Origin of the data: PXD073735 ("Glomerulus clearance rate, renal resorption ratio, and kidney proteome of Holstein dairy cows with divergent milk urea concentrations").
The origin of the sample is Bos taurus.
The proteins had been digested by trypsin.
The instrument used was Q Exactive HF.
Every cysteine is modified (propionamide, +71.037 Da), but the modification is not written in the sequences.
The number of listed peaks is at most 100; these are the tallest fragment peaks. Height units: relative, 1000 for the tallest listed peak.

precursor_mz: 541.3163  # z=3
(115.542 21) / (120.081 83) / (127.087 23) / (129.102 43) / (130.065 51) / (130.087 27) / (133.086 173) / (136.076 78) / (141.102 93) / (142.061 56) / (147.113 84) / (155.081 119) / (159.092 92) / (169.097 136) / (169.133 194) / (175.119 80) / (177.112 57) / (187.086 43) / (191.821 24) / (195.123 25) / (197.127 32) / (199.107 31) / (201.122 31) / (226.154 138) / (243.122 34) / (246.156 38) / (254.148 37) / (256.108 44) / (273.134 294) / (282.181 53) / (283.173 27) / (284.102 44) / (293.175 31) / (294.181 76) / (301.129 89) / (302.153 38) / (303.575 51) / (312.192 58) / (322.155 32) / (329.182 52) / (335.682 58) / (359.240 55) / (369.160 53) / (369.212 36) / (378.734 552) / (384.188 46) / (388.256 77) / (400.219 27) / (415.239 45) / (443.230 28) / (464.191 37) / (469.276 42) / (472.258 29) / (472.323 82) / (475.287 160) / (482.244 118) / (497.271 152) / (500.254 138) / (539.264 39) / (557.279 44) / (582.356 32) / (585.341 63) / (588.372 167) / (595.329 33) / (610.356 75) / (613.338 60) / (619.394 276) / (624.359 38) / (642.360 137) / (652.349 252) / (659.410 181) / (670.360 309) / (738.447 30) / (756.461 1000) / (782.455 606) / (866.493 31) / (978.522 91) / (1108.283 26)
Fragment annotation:
147.113 y1+
388.256 y4+
475.287 y5+
588.372 y6+
659.410 y7+
756.461 y8+
378.734 y8++
199.107 b2+
312.192 b3+
443.230 b4+
500.254 b5+
613.338 b6+
670.360 b7+
129.102 y1-H2O+
130.087 y1-NH3+
738.447 y8-H2O+
294.181 b3-H2O+
482.244 b5-H2O+
595.329 b6-H2O+
652.349 b7-H2O+
415.239 a4+
472.258 a5+
585.341 a6+
642.360 a7+
127.087 int(GP-CO)
141.102 int(PA-CO)
155.081 int(GP)
169.097 int(PA)
169.133 int(PV-CO)
197.127 int(PV)
201.122 int(IS)
254.148 int(GPV)
282.181 int(PAI)
302.153 int(IMG)
329.182 int(AISG)
369.212 int(PAIS)
497.271 int(PAISGA)
Proposed peptide: PTIMGIGPVPAISGALK - firm
Theoretical neutral mass: 1620.9273 Da | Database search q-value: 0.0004 | Protein match: 3-ketoacyl-CoA thiolase, mitochondrial (ACAA2, Q3T0R7) | Protein positions: 289-305 | Observed mass: 1620.927 Da | Cleavage: one end was not made by the enzyme | Stretches of unproven order: P1-T2, P8-V9, G14-L16